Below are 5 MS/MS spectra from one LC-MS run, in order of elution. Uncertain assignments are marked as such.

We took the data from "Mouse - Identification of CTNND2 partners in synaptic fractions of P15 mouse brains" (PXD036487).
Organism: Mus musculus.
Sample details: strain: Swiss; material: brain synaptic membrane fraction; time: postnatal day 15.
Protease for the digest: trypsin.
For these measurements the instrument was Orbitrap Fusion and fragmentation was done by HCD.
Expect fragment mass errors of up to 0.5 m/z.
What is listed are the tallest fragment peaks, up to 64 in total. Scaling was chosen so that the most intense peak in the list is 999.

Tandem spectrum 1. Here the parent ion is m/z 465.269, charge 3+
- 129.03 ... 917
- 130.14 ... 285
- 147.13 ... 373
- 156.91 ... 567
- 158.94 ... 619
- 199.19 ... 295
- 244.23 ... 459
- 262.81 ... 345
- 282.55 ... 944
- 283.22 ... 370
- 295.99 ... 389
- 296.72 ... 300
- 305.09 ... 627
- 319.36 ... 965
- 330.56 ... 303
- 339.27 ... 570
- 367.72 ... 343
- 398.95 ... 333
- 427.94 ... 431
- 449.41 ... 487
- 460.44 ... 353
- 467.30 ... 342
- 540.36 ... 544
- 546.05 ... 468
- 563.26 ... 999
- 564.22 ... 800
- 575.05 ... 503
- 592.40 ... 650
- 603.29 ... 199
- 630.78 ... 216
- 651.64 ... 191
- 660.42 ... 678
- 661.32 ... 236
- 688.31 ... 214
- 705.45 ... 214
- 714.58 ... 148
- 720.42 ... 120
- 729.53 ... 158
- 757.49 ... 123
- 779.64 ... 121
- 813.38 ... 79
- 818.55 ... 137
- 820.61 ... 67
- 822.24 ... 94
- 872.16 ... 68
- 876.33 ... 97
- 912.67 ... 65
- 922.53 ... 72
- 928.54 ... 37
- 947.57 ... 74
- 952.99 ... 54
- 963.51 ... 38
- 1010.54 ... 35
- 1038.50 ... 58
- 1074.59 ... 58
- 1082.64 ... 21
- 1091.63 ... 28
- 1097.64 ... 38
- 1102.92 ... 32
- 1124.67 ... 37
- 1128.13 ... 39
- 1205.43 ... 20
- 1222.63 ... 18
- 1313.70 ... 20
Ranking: {"IGGKSPPPPPPPPR": "90%"}
Peak assignments:
- 129.03 ... 917 <?>
- 130.14 ... 285 <?>
- 147.13 ... 373 <?>
- 156.91 ... 567 <?>
- 158.94 ... 619 <?>
- 199.19 ... 295 <?>
- 244.23 ... 459 <?>
- 262.81 ... 345 <?>
- 282.55 ... 944 <?>
- 283.22 ... 370 <?>
- 295.99 ... 389 <?>
- 296.72 ... 300 <?>
- 305.09 ... 627 <?>
- 319.36 ... 965 <b7++>
- 330.56 ... 303 <?>
- 339.27 ... 570 <?>
- 367.72 ... 343 <b8++>
- 398.95 ... 333 <?>
- 427.94 ... 431 <y8++>
- 449.41 ... 487 <?>
- 460.44 ... 353 <?>
- 467.30 ... 342 <?>
- 540.36 ... 544 <b6+>
- 546.05 ... 468 <?>
- 563.26 ... 999 <y5+>
- 564.22 ... 800 <?>
- 575.05 ... 503 <?>
- 592.40 ... 650 <?>
- 603.29 ... 199 <y12-H2O++>
- 630.78 ... 216 <?>
- 651.64 ... 191 <?>
- 660.42 ... 678 <y6+>
- 661.32 ... 236 <y6+ 13C>
- 688.31 ... 214 <?>
- 705.45 ... 214 <?>
- 714.58 ... 148 <?>
- 720.42 ... 120 <?>
- 729.53 ... 158 <?>
- 757.49 ... 123 <y7+>
- 779.64 ... 121 <?>
- 813.38 ... 79 <b9-H2O+>
- 818.55 ... 137 <?>
- 820.61 ... 67 <?>
- 822.24 ... 94 <?>
- 872.16 ... 68 <?>
- 876.33 ... 97 <?>
- 912.67 ... 65 <?>
- 922.53 ... 72 <?>
- 928.54 ... 37 <b10+>
- 947.57 ... 74 <?>
- 952.99 ... 54 <?>
- 963.51 ... 38 <?>
- 1010.54 ... 35 <?>
- 1038.50 ... 58 <y10+>
- 1074.59 ... 58 <?>
- 1082.64 ... 21 <?>
- 1091.63 ... 28 <?>
- 1097.64 ... 38 <?>
- 1102.92 ... 32 <?>
- 1124.67 ... 37 <?>
- 1128.13 ... 39 <?>
- 1205.43 ... 20 <?>
- 1222.63 ... 18 <?>
- 1313.70 ... 20 <?>

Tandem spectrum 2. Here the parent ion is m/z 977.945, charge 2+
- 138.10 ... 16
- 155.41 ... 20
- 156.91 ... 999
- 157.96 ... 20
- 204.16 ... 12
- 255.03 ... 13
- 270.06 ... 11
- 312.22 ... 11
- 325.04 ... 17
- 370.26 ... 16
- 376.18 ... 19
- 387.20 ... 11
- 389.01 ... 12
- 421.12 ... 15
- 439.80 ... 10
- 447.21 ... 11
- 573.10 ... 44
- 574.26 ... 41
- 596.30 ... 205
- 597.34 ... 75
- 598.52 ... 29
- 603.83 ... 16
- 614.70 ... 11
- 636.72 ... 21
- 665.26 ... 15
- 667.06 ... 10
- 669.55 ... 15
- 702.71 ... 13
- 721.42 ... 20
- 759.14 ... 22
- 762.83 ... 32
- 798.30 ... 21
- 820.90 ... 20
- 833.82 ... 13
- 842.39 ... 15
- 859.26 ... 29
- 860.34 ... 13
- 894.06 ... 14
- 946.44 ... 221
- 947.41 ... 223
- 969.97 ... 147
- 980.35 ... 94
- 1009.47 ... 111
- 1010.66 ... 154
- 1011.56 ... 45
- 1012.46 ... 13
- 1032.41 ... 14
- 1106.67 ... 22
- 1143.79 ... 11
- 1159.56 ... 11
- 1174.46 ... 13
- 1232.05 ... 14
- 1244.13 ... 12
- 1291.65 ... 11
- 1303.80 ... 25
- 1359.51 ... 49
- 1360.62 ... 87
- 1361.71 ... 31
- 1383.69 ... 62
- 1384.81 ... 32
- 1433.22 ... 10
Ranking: {"RTEADGNSDPNSDGPLGPR": "90%"}
Peak assignments:
- 138.10 ... 16 <?>
- 155.41 ... 20 <?>
- 156.91 ... 999 <y1-H2O+>
- 157.96 ... 20 <?>
- 204.16 ... 12 <?>
- 255.03 ... 13 <?>
- 270.06 ... 11 <?>
- 312.22 ... 11 <?>
- 325.04 ... 17 <?>
- 370.26 ... 16 <?>
- 376.18 ... 19 <?>
- 387.20 ... 11 <?>
- 389.01 ... 12 <?>
- 421.12 ... 15 <?>
- 439.80 ... 10 <?>
- 447.21 ... 11 <?>
- 573.10 ... 44 <b5+>
- 574.26 ... 41 <?>
- 596.30 ... 205 <y6+>
- 597.34 ... 75 <y6+ 13C>
- 598.52 ... 29 <?>
- 603.83 ... 16 <?>
- 614.70 ... 11 <?>
- 636.72 ... 21 <?>
- 665.26 ... 15 <?>
- 667.06 ... 10 <?>
- 669.55 ... 15 <?>
- 702.71 ... 13 <?>
- 721.42 ... 20 <?>
- 759.14 ... 22 <?>
- 762.83 ... 32 <?>
- 798.30 ... 21 <y8+>
- 820.90 ... 20 <?>
- 833.82 ... 13 <?>
- 842.39 ... 15 <?>
- 859.26 ... 29 <?>
- 860.34 ... 13 <?>
- 894.06 ... 14 <?>
- 946.44 ... 221 <b9+>
- 947.41 ... 223 <?>
- 969.97 ... 147 <?>
- 980.35 ... 94 <?>
- 1009.47 ... 111 <y10+>
- 1010.66 ... 154 <?>
- 1011.56 ... 45 <?>
- 1012.46 ... 13 <?>
- 1032.41 ... 14 <?>
- 1106.67 ... 22 <?>
- 1143.79 ... 11 <?>
- 1159.56 ... 11 <?>
- 1174.46 ... 13 <?>
- 1232.05 ... 14 <?>
- 1244.13 ... 12 <?>
- 1291.65 ... 11 <?>
- 1303.80 ... 25 <?>
- 1359.51 ... 49 <b13+>
- 1360.62 ... 87 <?>
- 1361.71 ... 31 <?>
- 1383.69 ... 62 <?>
- 1384.81 ... 32 <?>
- 1433.22 ... 10 <?>

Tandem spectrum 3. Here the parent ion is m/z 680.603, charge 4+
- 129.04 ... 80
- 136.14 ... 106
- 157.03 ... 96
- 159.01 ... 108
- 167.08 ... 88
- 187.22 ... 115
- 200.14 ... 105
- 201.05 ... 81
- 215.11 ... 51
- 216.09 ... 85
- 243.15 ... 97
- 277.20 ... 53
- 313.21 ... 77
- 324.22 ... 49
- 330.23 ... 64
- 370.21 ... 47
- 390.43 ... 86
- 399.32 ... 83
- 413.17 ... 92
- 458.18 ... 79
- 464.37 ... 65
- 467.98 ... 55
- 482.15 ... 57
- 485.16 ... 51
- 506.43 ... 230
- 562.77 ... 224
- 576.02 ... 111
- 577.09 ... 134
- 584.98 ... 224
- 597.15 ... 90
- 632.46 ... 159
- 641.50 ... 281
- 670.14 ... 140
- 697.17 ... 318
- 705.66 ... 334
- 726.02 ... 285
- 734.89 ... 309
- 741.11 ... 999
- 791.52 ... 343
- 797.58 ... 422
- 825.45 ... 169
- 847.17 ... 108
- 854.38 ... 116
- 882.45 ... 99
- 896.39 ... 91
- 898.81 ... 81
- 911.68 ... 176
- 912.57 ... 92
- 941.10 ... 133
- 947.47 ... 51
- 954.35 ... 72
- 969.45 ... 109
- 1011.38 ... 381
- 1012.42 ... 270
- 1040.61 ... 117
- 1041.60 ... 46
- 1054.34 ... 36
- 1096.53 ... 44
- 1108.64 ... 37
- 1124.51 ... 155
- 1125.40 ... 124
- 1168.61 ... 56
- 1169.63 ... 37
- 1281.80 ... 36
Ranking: unassigned

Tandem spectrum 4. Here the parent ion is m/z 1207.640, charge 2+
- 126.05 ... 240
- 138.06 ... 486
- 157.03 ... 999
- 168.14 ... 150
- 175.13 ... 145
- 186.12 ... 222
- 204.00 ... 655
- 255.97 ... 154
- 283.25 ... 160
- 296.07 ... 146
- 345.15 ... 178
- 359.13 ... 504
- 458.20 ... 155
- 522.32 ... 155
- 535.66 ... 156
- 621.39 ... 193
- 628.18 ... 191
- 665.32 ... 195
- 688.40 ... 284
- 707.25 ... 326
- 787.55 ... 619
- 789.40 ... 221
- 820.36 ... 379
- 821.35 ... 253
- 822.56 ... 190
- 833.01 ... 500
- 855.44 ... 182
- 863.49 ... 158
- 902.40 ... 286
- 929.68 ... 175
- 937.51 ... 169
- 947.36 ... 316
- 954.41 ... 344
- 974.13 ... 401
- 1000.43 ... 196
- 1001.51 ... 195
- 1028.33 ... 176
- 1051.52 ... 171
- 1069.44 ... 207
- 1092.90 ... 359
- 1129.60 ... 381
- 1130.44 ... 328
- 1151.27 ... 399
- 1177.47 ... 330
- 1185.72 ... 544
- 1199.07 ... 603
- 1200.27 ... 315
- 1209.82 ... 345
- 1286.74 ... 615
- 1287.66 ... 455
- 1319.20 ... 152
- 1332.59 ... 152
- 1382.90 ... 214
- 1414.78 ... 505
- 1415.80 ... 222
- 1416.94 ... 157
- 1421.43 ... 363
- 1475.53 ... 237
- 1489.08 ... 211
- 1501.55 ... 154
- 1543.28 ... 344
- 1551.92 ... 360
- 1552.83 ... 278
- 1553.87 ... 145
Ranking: {"TEQYVELHKGEVVDVMVIGRL": "99%"}
Peak assignments:
- 126.05 ... 240 <?>
- 138.06 ... 486 <?>
- 157.03 ... 999 <?>
- 168.14 ... 150 <?>
- 175.13 ... 145 <?>
- 186.12 ... 222 <?>
- 204.00 ... 655 <?>
- 255.97 ... 154 <?>
- 283.25 ... 160 <?>
- 296.07 ... 146 <?>
- 345.15 ... 178 <y3+>
- 359.13 ... 504 <b3+>
- 458.20 ... 155 <y4+>
- 522.32 ... 155 <b4+>
- 535.66 ... 156 <?>
- 621.39 ... 193 <b5+>
- 628.18 ... 191 <?>
- 665.32 ... 195 <?>
- 688.40 ... 284 <y6+>
- 707.25 ... 326 <?>
- 787.55 ... 619 <y7+>
- 789.40 ... 221 <?>
- 820.36 ... 379 <?>
- 821.35 ... 253 <?>
- 822.56 ... 190 <?>
- 833.01 ... 500 <y15++>
- 855.44 ... 182 <?>
- 863.49 ... 158 <b7+>
- 902.40 ... 286 <y8+>
- 929.68 ... 175 <b16++>
- 937.51 ... 169 <?>
- 947.36 ... 316 <y17++>
- 954.41 ... 344 <?>
- 974.13 ... 401 <?>
- 1000.43 ... 196 <b8+>
- 1001.51 ... 195 <?>
- 1028.33 ... 176 <?>
- 1051.52 ... 171 <?>
- 1069.44 ... 207 <?>
- 1092.90 ... 359 <y19++>
- 1129.60 ... 381 <?>
- 1130.44 ... 328 <?>
- 1151.27 ... 399 <?>
- 1177.47 ... 330 <?>
- 1185.72 ... 544 <b10+>
- 1199.07 ... 603 <precursor-H2O++>
- 1200.27 ... 315 <?>
- 1209.82 ... 345 <?>
- 1286.74 ... 615 <y12+>
- 1287.66 ... 455 <y12+ 13C>
- 1319.20 ... 152 <?>
- 1332.59 ... 152 <?>
- 1382.90 ... 214 <?>
- 1414.78 ... 505 <y13+>
- 1415.80 ... 222 <y13+ 13C>
- 1416.94 ... 157 <?>
- 1421.43 ... 363 <?>
- 1475.53 ... 237 <?>
- 1489.08 ... 211 <?>
- 1501.55 ... 154 <?>
- 1543.28 ... 344 <?>
- 1551.92 ... 360 <y14+>
- 1552.83 ... 278 <y14+ 13C>
- 1553.87 ... 145 <?>

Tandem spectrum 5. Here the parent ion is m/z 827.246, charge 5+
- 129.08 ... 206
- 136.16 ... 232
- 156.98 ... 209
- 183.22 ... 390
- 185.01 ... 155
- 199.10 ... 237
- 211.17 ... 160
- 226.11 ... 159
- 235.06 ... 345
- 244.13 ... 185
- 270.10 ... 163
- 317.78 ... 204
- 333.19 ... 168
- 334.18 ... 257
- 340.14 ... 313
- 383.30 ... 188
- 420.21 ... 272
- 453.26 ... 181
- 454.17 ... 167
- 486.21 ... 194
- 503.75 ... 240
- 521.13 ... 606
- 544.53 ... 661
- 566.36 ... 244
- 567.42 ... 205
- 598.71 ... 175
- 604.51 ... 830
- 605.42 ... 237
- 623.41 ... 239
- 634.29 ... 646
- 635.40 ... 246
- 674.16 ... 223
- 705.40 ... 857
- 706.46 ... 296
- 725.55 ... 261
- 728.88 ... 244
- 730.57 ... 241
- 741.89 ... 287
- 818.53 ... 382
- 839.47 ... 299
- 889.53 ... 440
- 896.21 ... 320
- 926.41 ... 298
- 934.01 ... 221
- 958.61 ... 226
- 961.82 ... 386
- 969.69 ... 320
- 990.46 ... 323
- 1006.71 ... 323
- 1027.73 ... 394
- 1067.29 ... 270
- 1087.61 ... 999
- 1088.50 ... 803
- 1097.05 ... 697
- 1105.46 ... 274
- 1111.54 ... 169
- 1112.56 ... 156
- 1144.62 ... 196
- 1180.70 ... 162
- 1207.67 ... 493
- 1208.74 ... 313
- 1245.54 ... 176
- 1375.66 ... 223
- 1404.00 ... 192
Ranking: {"QGSFTIDKPSSNIPIELIPHINKQNSSVPTALALTSASR": "90%"}
Peak assignments:
- 129.08 ... 206 <?>
- 136.16 ... 232 <?>
- 156.98 ... 209 <?>
- 183.22 ... 390 <?>
- 185.01 ... 155 <?>
- 199.10 ... 237 <?>
- 211.17 ... 160 <?>
- 226.11 ... 159 <?>
- 235.06 ... 345 <?>
- 244.13 ... 185 <y2-H2O+>
- 270.10 ... 163 <?>
- 317.78 ... 204 <y6++ or b6++>
- 333.19 ... 168 <y3+>
- 334.18 ... 257 <?>
- 340.14 ... 313 <?>
- 383.30 ... 188 <?>
- 420.21 ... 272 <y4+>
- 453.26 ... 181 <?>
- 454.17 ... 167 <?>
- 486.21 ... 194 <?>
- 503.75 ... 240 <?>
- 521.13 ... 606 <b5+ or y5+>
- 544.53 ... 661 <y11++>
- 566.36 ... 244 <?>
- 567.42 ... 205 <?>
- 598.71 ... 175 <?>
- 604.51 ... 830 <?>
- 605.42 ... 237 <?>
- 623.41 ... 239 <?>
- 634.29 ... 646 <y6+ or b6+>
- 635.40 ... 246 <?>
- 674.16 ... 223 <?>
- 705.40 ... 857 <y7+>
- 706.46 ... 296 <y7+ 13C>
- 725.55 ... 261 <?>
- 728.88 ... 244 <?>
- 730.57 ... 241 <?>
- 741.89 ... 287 <?>
- 818.53 ... 382 <y8+>
- 839.47 ... 299 <?>
- 889.53 ... 440 <y9+>
- 896.21 ... 320 <?>
- 926.41 ... 298 <?>
- 934.01 ... 221 <?>
- 958.61 ... 226 <?>
- 961.82 ... 386 <?>
- 969.69 ... 320 <?>
- 990.46 ... 323 <y10+>
- 1006.71 ... 323 <?>
- 1027.73 ... 394 <?>
- 1067.29 ... 270 <?>
- 1087.61 ... 999 <y11+>
- 1088.50 ... 803 <y11+ 13C>
- 1097.05 ... 697 <y21++>
- 1105.46 ... 274 <?>
- 1111.54 ... 169 <?>
- 1112.56 ... 156 <?>
- 1144.62 ... 196 <?>
- 1180.70 ... 162 <?>
- 1207.67 ... 493 <?>
- 1208.74 ... 313 <?>
- 1245.54 ... 176 <b12-NH3+>
- 1375.66 ... 223 <b13+>
- 1404.00 ... 192 <?>